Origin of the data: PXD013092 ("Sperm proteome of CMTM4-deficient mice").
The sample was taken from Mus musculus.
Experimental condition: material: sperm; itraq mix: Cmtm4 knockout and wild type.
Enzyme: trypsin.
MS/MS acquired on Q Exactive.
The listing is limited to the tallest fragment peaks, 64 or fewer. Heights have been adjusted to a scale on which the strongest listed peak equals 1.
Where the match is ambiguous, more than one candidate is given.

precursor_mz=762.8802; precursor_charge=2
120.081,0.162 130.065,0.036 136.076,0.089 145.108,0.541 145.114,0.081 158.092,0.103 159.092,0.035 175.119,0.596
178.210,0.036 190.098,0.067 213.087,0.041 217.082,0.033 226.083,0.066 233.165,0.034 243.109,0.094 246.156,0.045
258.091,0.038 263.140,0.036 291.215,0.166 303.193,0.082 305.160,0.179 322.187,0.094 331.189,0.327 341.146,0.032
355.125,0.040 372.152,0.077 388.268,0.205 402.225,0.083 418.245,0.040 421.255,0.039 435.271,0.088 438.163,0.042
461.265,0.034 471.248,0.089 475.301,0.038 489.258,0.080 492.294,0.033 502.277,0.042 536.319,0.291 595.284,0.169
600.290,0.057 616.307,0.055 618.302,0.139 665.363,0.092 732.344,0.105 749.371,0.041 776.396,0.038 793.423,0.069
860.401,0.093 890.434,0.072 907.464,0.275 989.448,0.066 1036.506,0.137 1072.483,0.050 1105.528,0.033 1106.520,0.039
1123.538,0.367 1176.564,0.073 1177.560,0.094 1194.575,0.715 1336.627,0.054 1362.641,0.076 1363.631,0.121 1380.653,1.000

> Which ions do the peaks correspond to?
175.119 y1 +R; 322.187 y2 +F; 435.271 y3 +L; 536.319 y4 +T; 665.363 y5 +E; 793.423 y6 +Q; 907.464 y7 +N; 1036.506 y8 +E; 1123.538 y9 +S; 1194.575 y10 +A; 331.189 b1 +(+144.10)-W; 402.225 b2 +A; 489.258 b3 +S; 618.302 b4 +E; 732.344 b5 +N; 860.401 b6 +Q; 989.448 b7 +E; 158.092 y1-NH3; 305.160 y2-NH3; 418.245 y3-NH3; 776.396 y6-NH3; 890.434 y7-NH3; 1105.528 y9-H2O; 1106.520 y9-NH3; 1176.564 y10-H2O; 471.248 b3-H2O; 600.290 b4-H2O; 1072.483 b8-H2O; 303.193 a1; 461.265 a3; 217.082 internal-SE; 243.109 internal-NQ; 372.152 internal-ENQ; 120.081 Imm-F; 159.092 Imm-W; 145.108 whole tag; 1177.560 y10-H2O iso1

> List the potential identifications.
(+144.10)-WASENQETLFR
Probability: 0.99

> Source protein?
Thioredoxin domain-containing protein 11 (Txndc11, Q8K2W3), residues 315 to 325.